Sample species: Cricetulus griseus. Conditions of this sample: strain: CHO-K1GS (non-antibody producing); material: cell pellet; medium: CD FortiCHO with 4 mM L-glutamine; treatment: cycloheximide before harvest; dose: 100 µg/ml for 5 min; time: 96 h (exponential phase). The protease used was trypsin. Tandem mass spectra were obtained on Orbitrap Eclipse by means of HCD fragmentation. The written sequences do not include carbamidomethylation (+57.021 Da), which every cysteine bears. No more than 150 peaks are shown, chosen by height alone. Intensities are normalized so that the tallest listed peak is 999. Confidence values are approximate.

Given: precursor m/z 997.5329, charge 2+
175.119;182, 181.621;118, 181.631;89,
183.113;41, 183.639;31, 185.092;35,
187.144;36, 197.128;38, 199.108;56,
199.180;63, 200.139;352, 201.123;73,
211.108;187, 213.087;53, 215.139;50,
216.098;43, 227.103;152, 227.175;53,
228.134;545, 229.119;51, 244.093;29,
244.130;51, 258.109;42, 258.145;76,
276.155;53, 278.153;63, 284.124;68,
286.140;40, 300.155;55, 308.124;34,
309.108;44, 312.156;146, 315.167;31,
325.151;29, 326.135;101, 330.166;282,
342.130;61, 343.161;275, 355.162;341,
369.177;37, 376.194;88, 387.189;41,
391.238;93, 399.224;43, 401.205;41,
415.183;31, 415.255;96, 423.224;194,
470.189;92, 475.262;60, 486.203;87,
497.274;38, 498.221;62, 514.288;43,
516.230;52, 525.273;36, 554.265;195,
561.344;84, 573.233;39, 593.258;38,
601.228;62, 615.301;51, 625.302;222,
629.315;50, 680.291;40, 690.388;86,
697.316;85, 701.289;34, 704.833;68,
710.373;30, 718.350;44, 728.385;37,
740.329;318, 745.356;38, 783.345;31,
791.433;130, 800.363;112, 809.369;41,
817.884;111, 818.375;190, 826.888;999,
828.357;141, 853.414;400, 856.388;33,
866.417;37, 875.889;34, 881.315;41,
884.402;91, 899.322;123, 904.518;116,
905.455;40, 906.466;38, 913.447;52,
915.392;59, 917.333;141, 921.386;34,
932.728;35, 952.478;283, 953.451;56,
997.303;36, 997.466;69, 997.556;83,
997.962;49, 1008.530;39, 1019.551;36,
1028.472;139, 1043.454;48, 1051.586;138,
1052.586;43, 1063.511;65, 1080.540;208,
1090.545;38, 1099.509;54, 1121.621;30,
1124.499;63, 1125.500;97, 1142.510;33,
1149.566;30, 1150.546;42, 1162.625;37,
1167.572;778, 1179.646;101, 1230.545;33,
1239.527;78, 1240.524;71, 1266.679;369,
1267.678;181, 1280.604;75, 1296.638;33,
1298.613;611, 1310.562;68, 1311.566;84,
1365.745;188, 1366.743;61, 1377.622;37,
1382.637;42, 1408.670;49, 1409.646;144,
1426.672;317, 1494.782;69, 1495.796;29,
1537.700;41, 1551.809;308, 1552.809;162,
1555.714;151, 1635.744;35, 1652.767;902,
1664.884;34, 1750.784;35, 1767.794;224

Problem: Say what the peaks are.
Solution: 187.144 (a2) | 197.128 (b2-18) | 215.139 (b2) | 278.153 (y2) | 312.156 (b3-18) | 330.166 (b3) | 391.238 (y3) | 561.344 (y5) | 629.315 (b6) | 690.388 (y6) | 710.373 (b7-18) | 728.385 (b7) | 791.433 (y7) | 904.518 (y8) | 1051.586 (y9) | 1052.586 (y9 13C) | 1090.545 (b10) | 1162.625 (y10-17) | 1179.646 (y10) | 1266.679 (y11) | 1267.678 (y11 13C) | 1365.745 (y12) | 1366.743 (y12 13C) | 1494.782 (y13) | 1495.796 (y13 13C) | 1551.809 (y14) | 1552.809 (y14 13C) | 1664.884 (y15)

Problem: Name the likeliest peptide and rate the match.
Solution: ITDIGEVSQFLTEGIIMK (0.99)
Likely interfering peptide: NLDPEQMSQVLDAMFEK, charge 2, m/z 997.97; its peaks: 228.134 (b2) | 276.155 (y2) | 343.161 (b3) | 423.224 (y3) | 554.265 (y4) | 625.302 (y5) | 697.316 (b6) | 740.329 (y6) | 828.357 (b7) | 853.414 (y7) | 915.392 (b8) | 952.478 (y8) | 1080.540 (y9) | 1142.510 (b10) | 1167.572 (y10) | 1298.613 (y11) | 1426.672 (y12) | 1555.714 (y13) | 1652.767 (y14) | 1767.794 (y15)